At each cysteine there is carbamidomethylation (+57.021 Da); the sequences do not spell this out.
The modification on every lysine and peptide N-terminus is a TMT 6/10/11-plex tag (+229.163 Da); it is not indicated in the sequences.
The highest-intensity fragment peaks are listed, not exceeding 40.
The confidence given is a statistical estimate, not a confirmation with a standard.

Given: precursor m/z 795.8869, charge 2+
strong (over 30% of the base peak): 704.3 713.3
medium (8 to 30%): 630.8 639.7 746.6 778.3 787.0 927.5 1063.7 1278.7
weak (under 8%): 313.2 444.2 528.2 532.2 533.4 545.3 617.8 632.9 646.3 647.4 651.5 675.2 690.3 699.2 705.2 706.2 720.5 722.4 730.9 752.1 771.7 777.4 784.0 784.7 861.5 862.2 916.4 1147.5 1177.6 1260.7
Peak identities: 313.2: y2 +FF, 528.2: y4 +NT, 746.6: y6 +AF, 861.5: y7 +D, 1147.5: y11, 444.2: b2 +TI, 916.4: b8, 1063.7: b9 +F, 1177.6: b10 +N, 1278.7: b11 +T, 787.0: precursor-18^2+
Match: TIGGGDDAFNTFF (0.99)
Modifications: only the fixed ones; Theoretical neutral mass: 1589.7565 Da; Precursor error: +1.7 ppm; Bonds covered: 7 of 12; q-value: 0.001; Taxon: Paratrimastix pyriformis; Observed mass: 1589.759 Da; Cleavage: one end was not made by the enzyme; Residues the ladder does not order: T1-I2, G3-D6

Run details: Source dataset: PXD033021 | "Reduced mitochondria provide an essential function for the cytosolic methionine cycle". Derived from Paratrimastix pyriformis. Experimental condition: material: cells; tmt channels: differential centrifugation subcellular fractions (LOPIT). The peptides come from proteins digested with trypsin. Acquisition: CID on Orbitrap Fusion. MS2 resolution: low (0.5 m/z tolerance).